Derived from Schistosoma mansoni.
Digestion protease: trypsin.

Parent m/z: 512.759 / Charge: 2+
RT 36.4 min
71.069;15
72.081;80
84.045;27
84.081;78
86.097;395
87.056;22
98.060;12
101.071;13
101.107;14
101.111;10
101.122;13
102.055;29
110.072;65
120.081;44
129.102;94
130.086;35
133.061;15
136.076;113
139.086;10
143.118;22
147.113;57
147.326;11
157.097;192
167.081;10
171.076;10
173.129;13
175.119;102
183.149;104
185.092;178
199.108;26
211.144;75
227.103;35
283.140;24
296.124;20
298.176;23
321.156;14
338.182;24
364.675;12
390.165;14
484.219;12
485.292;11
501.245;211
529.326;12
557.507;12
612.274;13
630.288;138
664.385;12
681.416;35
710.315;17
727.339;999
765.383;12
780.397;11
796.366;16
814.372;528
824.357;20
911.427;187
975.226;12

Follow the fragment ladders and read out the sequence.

The precursor is at m/z 512.759, its charge is 2+, and its neutral mass is 1023.503 Da.

y series, read from the C-terminus, beginning at water plus a proton (19.018):
y1 175.119: +156.101 = R
y2 338.182: +163.063 = Y
y3 501.245: +163.063 = Y
y4 630.288: +129.043 = E
y5 727.339: +97.051 = P
y6 814.372: +87.033 = S
y7 911.427: +97.055 = P
What remains between the final y ion and the whole peptide (MH+)? 113.08 = L/I

b series | from N-terminus | start H+ (1.007):
b2 211.144: +210.137 = a gap consistent with L/I + P
b3 298.176: +87.032 = S

The peptide matched here is LPSPEYYR; its mass is calculated as 1023.503 Da. The ladders do not distinguish L from I.

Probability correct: 99%
Peak identities: y1+ 175.119; y2+ 338.182; y3+ 501.245; y4+ 630.288; y5+ 727.339; y6+ 814.372; y7+ 911.427; b2+ 211.144; b3+ 298.176; y2-NH3+ 321.156; y3-NH3+ 484.219; y4-H2O+ 612.274; y5-NH3+ 710.315; y6-H2O+ 796.366; a2+ 183.149; internal PS-CO 157.097; internal PS-H2O 167.081; internal PS 185.092; internal PE-CO 199.108; internal PE 227.103; internal PEY 390.165; Imm-E-H2O 84.045; Imm-L/I 86.097; Imm-E 102.055; Imm-Y 136.076